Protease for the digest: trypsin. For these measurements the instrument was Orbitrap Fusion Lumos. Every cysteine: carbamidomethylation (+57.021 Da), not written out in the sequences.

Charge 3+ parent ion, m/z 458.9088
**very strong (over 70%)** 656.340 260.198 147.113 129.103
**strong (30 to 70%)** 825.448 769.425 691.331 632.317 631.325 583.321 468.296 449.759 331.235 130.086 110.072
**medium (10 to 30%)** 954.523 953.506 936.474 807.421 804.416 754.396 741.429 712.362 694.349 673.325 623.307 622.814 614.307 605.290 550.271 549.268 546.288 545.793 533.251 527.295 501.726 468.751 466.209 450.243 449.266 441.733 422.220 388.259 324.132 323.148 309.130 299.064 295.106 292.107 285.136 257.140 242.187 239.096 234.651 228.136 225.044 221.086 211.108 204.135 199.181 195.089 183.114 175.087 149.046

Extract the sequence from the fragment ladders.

The precursor is at m/z 458.9088, its charge is 3+, and its neutral mass is 1373.705 Da.

y ions read from the C-terminal end; the starting point is water plus a proton (19.018):
y1 147.113: +128.095 = K
y2 260.198: +113.085 = L/I
y3 331.235: +71.037 = A
y4 468.296: +137.061 = H
y5 583.321: +115.025 = perhaps D
y6 712.362: +129.041 = E
y7 825.448: +113.086 = L/I
y8 953.506: +128.058 = Q
Step from the final y ion to the whole peptide (MH+): 421.21 = a stretch that the mass alone does not identify

Stepping through the b ions from the N-terminus, beginning from a proton (1.007):
b2 228.136: +227.129 = perhaps A + R, or L/I + N, or Q + V (order unknown)
b4 422.220: +194.084 = perhaps G + H (order unknown)
b5 550.271: +128.051 = Q

The steps fix [227.129 Da][194.084 Da]QLE[115.025 Da]HALK, where a mass stands for residues that they leave open. Leu and Ile weigh the same, so both are written L.

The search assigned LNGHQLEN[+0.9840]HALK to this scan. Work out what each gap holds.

LN weighs 227.127, for the gap of 227.129.
GH weighs 194.080, for the gap of 194.084.
N[+0.9840] weighs 115.027, for the gap of 115.025.
Peptide mass: 1373.705 Da (calculated).

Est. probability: 0.99
Annotated peaks: 110.07 (Imm-H); 129.10 (y1-H2O); 130.09 (y1-NH3); 147.11 (y1); 195.09 (internal GH); 211.11 (b2-NH3); 228.14 (b2); 234.65 (y4(2+)); 242.19 (y2-H2O); 260.20 (y2); 309.13 (internal NGH); 323.15 (internal GHQ); 324.13 (internal N[+0.9840]HA); 331.24 (y3); 422.22 (b4); 468.30 (y4); 468.75 (y8-NH3(2+)); 533.25 (b5-NH3); 545.79 (y9(2+)); 549.27 (b10-H2O(2+)); 550.27 (b5); 583.32 (y5); 622.81 (y11-NH3(2+)); 631.33 (y11(2+)); 694.35 (y6-H2O); 712.36 (y6); 825.45 (y7); 936.47 (y8-NH3); 953.51 (y8)